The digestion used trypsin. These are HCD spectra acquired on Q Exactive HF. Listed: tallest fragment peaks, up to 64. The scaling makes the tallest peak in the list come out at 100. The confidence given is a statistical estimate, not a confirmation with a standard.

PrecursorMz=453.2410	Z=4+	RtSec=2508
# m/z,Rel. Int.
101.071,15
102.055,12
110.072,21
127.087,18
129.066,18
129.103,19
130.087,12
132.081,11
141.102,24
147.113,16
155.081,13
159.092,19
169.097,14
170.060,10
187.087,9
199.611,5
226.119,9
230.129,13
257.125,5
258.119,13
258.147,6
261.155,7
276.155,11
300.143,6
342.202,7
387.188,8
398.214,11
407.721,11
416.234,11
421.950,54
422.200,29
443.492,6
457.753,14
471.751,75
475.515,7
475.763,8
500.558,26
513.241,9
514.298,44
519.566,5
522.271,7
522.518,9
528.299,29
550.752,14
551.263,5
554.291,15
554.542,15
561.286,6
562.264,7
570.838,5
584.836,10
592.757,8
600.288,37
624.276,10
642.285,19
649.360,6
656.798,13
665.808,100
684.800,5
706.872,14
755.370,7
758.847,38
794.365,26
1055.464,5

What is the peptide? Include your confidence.
- GRLEARMQILEDHNK (firm, 99%)

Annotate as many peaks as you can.
101.071: immonium Q
102.055: immonium E
110.072: immonium H
129.103: y1-18
130.087: y1-17
147.113: y1
199.611: y3^2+
257.125: y4^2+
261.155: y2
342.202: b6^2+
398.214: y3
407.721: b7^2+
471.751: b8^2+
513.241: y4
584.836: b10^2+
624.276: y5-18
642.285: y5
649.360: b11^2+
706.872: b12^2+
755.370: y6

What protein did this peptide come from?
Dystrophin (Dmd, P11531), residues 3563 to 3577 (not unique: other genes encoding it, 1).

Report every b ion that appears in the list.
b6, b7, b8, b10, b11 and b12.

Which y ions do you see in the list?
y1, y2, y3, y4, y5 and y6.

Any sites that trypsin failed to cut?
Missed cleavage count: 2; located after R2 and R6.